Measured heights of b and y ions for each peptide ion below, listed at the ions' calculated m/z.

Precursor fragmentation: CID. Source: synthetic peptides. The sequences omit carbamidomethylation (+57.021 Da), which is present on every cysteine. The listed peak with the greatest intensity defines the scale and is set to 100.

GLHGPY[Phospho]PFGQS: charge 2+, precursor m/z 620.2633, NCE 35
234.108	1	y2
291.130	1	y3
308.172	2	b3
475.202	3	b8^2
503.713	4	b9^2
535.251	17	y5
567.742	100	b10^2
705.276	21	b6
802.328	1	b7
932.355	4	y8
949.397	18	b8
1006.418	8	b9

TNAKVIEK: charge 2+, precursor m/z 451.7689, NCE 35
147.113	17	y1
216.098	47	b2
244.658	6	y4^2
257.653	39	b5^2
276.155	14	y2
287.135	14	b3
314.195	8	b6^2
344.224	11	y6^2
378.716	6	b7^2
389.239	25	y3
401.245	28	y7^2
415.230	28	b4
488.308	19	y4
514.298	25	b5
616.403	47	y5
627.382	33	b6
687.440	100	y6
756.425	50	b7
801.483	8	y7

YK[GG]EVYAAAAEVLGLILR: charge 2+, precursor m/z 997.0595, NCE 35
288.203	2	y2
401.287	24	y3
406.208	18	b2
456.797	5	y8^2
492.316	2	y9^2
505.751	6	b8^2
514.371	18	y4
527.835	7	y10^2
535.251	21	b3
541.269	5	b9^2
563.353	10	y11^2
571.393	57	y5
598.872	4	y12^2
605.791	14	b10^2
634.320	39	b4
655.325	9	b11^2
680.403	3	y13^2
684.477	54	y6
711.867	9	b12^2
729.938	10	y14^2
740.378	14	b13^2
783.545	39	y7
794.459	9	y15^2
796.920	10	b14^2
797.383	51	b5
853.462	20	b15^2
868.420	55	b6
910.004	4	b16^2
912.588	62	y8
915.528	13	y16^2
939.457	66	b7
983.625	51	y9
1010.494	27	b8
1054.662	91	y10
1081.531	33	b9
1125.699	84	y11
1196.736	81	y12
1210.574	29	b10
1309.642	35	b11
1359.799	100	y13
1422.726	41	b12
1458.868	30	y14
1479.748	6	b13
1587.911	47	y15
1592.832	28	b14
1705.916	10	b15
1819.000	11	b16

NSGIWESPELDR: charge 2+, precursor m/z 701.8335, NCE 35
202.082	4	b2
259.104	20	b3
290.146	2	y2
372.188	21	b4
403.230	4	y3
423.204	1	y7^2
516.243	5	y8^2
532.273	2	y4
558.267	14	b5
572.785	4	y9^2
601.296	3	y10^2
629.325	33	y5
644.812	7	y11^2
687.310	17	b6
716.357	52	y6
774.342	6	b7
845.400	42	y7
871.394	1	b8
1000.437	1	b9
1031.479	100	y8
1113.521	1	b10
1144.563	4	y9
1201.585	6	y10
1228.548	2	b11

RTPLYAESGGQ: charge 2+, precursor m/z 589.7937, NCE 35
204.098	11	y2
258.156	17	b2
261.119	11	y3
348.151	44	y4
459.738	4	b8^2
468.293	55	b4
477.194	33	y5
488.248	2	b9^2
516.759	13	b10^2
548.231	76	y6
631.356	100	b5
702.393	65	b6
711.294	48	y7
831.436	89	b7
918.468	37	b8
921.431	42	y9
975.489	28	b9
1032.511	47	b10

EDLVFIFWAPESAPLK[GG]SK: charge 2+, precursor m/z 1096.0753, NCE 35
358.161	1	b3
457.229	2	b4
476.283	2	y3
589.367	1	y4
604.298	5	b5
686.420	17	y5
717.382	8	b6
737.888	2	y12^2
757.457	4	y6
794.430	2	y13^2
844.489	5	y7
864.450	10	b7
867.964	4	y14^2
917.499	3	y15^2
973.531	3	y8
974.041	7	y16^2
1023.023	5	b17^2
1050.530	14	b8
1070.584	100	y9
1121.567	18	b9
1141.621	50	y10
1327.700	32	y11
1347.662	1	b11
1434.694	1	b12
1474.769	37	y12
1505.731	3	b13
1587.853	7	y13
1734.921	4	y14
1958.006	2	b16